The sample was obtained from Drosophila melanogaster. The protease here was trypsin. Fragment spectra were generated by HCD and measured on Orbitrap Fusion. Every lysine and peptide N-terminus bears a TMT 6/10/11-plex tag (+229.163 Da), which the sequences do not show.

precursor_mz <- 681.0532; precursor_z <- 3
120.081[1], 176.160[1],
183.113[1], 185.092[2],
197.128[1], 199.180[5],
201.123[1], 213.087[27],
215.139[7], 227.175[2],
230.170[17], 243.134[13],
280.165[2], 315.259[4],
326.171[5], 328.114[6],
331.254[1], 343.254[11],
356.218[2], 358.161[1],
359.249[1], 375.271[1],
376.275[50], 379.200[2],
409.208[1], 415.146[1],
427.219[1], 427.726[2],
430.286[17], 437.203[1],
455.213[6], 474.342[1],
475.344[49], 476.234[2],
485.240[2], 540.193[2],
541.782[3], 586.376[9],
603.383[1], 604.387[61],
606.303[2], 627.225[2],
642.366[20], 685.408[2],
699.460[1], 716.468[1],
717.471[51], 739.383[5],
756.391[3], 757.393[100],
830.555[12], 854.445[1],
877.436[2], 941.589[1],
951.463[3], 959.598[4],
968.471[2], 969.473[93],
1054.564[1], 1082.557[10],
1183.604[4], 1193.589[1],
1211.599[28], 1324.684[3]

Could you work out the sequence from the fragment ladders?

With a charge of 3+, the precursor at m/z 681.0532 amounts to 2040.138 Da as a neutral molecule.

y ladder as read from the C-terminus, with water plus a proton (19.018) as the base:
y1 376.275: +357.257 = K(+229.16)
y2 475.344: +99.069 = V
y3 604.387: +129.043 = E
y4 717.471: +113.084 = L/I
y5 830.555: +113.084 = L/I
y6 959.598: +129.043 = E
From: last y ion; to: whole peptide (MH+); difference: 1081.55 = a gap (residues unknown)

With a proton (1.007) as the starting point, the b ladder from the N-terminus reads:
b1 343.254: +342.247 = L/I with the terminal +229.16
b2 430.286: +87.032 = S
b4 642.366: +212.080 = a mass that would fit D + P
b5 757.393: +115.027 = D
b6 854.445: +97.052 = P
b7 969.473: +115.028 = D
b8 1082.557: +113.084 = L/I
b9 1211.599: +129.042 = E
b10 1324.684: +113.085 = L/I

That gives LS[212.080]DPDLELLEVK; these steps do not settle the rest. Each L may be isoleucine.

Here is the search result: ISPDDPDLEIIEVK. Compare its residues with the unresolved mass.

- PD: calculated 212.080, observed 212.080
Total: 2040.140 Da calculated, 2040.138 Da from the precursor.

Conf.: 0.99
Marked peaks:
185.09	int. SP
199.18	int. II-CO
213.09	int. PD
215.14	int. LE-CO
227.18	int. II
230.17	cleaved tag
243.13	int. LE
315.26	a1
326.17	int. PDL
328.11	int. PDD
343.25	b1
356.22	int. LEI
358.16	int. DLE
359.25	y1-NH3
376.28	y1
415.15	int. SPDD
430.29	b2
455.21	int. PDLE
475.34	y2
540.19	int. PDDPD
586.38	y3-H2O
604.39	y3
642.37	b4
699.46	y4-H2O
717.47	y4
739.38	b5-H2O
757.39	b5
830.56	y5
854.45	b6
941.59	y6-H2O
951.46	b7-H2O
959.60	y6
969.47	b7
1054.56	a8
1082.56	b8
1183.60	a9
1193.59	b9-H2O
1211.60	b9
1324.68	b10